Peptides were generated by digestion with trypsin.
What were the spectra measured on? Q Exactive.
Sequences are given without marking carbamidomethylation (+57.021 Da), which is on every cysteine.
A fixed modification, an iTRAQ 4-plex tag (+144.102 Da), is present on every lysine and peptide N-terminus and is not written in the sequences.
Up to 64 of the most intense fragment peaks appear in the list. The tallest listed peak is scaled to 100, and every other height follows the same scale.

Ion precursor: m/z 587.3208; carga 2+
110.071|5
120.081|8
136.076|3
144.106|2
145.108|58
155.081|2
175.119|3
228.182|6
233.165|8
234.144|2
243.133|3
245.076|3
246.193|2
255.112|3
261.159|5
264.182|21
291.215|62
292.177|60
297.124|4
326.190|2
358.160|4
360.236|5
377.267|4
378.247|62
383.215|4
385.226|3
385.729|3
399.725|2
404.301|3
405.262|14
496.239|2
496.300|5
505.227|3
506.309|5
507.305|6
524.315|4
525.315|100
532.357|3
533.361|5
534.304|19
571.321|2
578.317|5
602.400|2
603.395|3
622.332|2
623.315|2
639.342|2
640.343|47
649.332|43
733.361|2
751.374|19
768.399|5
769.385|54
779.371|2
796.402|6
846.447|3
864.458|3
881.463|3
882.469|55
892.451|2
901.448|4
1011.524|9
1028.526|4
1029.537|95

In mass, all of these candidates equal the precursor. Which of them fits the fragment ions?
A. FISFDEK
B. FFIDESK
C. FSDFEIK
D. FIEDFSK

Option D.

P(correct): 99%
What each peak is: 120.081 imm(F) | 145.108 cleaved tag | 243.133 internal IE | 245.076 internal ED | 264.182 a1 | 291.215 y1 | 292.177 b1 | 358.160 internal IED | 360.236 y2-H2O | 377.267 a2 | 378.247 y2 | 405.262 b2 | 505.227 internal IEDF | 506.309 a3 | 507.305 y3-H2O | 525.315 y3 | 534.304 b3 | 578.317 precursor-H2O++ | 622.332 y4-H2O | 623.315 y4-NH3 | 640.343 y4 | 649.332 b4 | 751.374 y5-H2O | 769.385 y5 | 796.402 b5 | 864.458 y6-H2O | 882.469 y6